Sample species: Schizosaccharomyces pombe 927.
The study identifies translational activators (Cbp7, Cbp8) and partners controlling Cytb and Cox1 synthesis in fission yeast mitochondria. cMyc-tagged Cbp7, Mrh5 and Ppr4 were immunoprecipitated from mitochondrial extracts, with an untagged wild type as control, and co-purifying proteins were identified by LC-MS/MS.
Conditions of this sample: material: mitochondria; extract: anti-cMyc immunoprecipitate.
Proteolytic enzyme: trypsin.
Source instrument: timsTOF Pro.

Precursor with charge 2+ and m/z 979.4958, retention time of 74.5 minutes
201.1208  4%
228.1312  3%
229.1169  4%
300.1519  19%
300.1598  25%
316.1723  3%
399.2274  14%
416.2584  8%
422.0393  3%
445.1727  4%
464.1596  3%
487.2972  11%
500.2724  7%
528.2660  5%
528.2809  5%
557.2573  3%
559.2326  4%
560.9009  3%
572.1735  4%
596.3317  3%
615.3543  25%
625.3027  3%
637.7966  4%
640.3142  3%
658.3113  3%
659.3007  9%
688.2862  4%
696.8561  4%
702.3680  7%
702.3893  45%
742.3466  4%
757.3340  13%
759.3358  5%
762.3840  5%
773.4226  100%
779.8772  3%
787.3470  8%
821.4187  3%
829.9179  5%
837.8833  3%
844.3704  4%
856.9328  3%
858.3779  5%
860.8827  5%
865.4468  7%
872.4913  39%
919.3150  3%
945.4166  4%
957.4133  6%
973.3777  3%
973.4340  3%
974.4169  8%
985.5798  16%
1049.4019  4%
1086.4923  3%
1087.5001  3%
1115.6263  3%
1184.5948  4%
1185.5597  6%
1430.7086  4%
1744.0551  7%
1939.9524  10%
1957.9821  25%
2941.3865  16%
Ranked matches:
1. DLAVENDSELVASQAQLR (99%)
Molecular formula: C81H136N24O32
Monoisotopic mass: 1956.9752 Da
Error: +0.9 ppm
Share of listed intensity explained: 64%
Cleavages seen: 13 of 17
Observed mass: 1956.977 Da
Peak annotations: a2 (201.1208), b2 (229.1169), b3 (300.1519), b4 (399.2274), y3 (416.2584), y4 (487.2972), a5 (500.2724), b5 (528.2660), y5 (615.3543), y6 (702.3893), b7 (757.3340), y7 (773.4226), y15-NH3++ (821.4187), y15++ (829.9179), b8 (844.3704), y16-NH3++ (856.9328), y16++ (865.4468), y8 (872.4913), y9 (985.5798), b10 (1086.4923), b10 isotope (1087.5001), b11 (1185.5597), y13 (1430.7086), precursor (1957.9821)